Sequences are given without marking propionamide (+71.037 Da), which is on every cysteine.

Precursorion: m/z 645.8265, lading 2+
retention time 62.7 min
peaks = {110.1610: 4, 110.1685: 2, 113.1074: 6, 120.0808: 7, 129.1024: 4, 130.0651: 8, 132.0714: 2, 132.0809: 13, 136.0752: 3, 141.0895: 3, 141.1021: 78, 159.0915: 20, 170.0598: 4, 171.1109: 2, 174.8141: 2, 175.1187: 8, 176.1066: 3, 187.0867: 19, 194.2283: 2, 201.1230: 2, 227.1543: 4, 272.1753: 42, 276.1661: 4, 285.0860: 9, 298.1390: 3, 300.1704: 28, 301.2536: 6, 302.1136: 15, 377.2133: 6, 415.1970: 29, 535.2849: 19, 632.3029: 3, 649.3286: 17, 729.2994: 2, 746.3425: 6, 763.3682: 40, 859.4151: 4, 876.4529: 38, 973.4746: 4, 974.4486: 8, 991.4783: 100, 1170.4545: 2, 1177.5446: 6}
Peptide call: LWDLNNGTTTR (99%)
Modified residues: none
Mass error: +1.6 ppm
Share of listed intensity explained: 66%
Cleavages seen: 8 of 10
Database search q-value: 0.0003
Protein: Guanine nucleotide-binding protein subunit beta-like protein (PANT1444_LOCUS20531, A0A7S0I4M9)
Residues: 106-116
Residues whose order the peaks leave open: L1-W2, G7-T8
Marked peaks: 991.4783 -> y9, 272.1753 -> a2, 763.3682 -> y7, 876.4529 -> y8, 415.1970 -> b3, 300.1704 -> b2, 159.0915 -> immonium W, 535.2849 -> y5, 649.3286 -> y6, 302.1136 -> internal WD, 974.4486 -> y9-NH3, 175.1187 -> y1, 746.3425 -> y7-NH3, 377.2133 -> y3, 276.1661 -> y2, 973.4746 -> y9-H2O, 632.3029 -> y6-NH3

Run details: Sample details: method: Q Exactive HF. Protease for the digest: trypsin. Ions fragmented via HCD.